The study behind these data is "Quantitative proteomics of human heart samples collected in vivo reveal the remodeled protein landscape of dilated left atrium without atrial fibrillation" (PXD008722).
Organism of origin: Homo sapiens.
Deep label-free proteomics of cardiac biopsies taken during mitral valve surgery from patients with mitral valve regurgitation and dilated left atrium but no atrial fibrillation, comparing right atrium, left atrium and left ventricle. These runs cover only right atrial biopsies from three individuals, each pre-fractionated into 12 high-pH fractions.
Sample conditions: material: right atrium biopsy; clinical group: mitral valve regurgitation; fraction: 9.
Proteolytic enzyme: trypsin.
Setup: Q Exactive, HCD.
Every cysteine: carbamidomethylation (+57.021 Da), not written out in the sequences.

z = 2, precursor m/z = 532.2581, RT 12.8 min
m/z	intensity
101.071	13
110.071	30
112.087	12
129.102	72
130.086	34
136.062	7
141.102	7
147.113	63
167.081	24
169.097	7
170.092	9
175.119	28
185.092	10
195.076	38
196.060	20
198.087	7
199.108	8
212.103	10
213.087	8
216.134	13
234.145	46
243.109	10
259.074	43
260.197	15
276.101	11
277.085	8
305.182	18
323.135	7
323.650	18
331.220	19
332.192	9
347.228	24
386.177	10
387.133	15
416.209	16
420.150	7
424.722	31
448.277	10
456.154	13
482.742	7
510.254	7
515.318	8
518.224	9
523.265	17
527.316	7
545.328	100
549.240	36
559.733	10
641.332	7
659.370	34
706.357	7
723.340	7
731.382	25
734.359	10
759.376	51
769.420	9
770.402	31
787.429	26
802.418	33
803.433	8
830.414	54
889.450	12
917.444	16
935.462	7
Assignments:
y1	147.113
y2	260.197
y3	347.228
y4	448.277
y5	545.328
y6	659.370
y7	787.429
b2	277.085
y1-H2O	129.102
y1-NH3	130.086
y5-H2O	527.316
y7-H2O	769.420
y7-NH3	770.402
y8-NH3	917.444
b2-CH4SO	213.087
b2-H2O	259.074
b3-H2O	387.133
imm. Q	101.071
Top candidate: EM[Oxidation]QNPTSLK (99%)
PTMs: oxidation on M2
Elemental formula: C43H74N12O17S
Calculated mass: 1062.5016 Da
Matched intensity: 41%
Bonds covered: 7 of 8
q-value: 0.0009
Source protein: Cardiomyopathy-associated protein 5 (CMYA5, Q8N3K9)
Position in protein: 2432-2440
Species: Homo sapiens
Stretches of unproven order: E1-M2
Likely co-fragmented peptide: NRDYPLASK/2 at m/z 532.28, with y2 234.145, y3 305.182, b3 386.177, y5 515.318, b4 549.240, b6 759.376, b7 830.414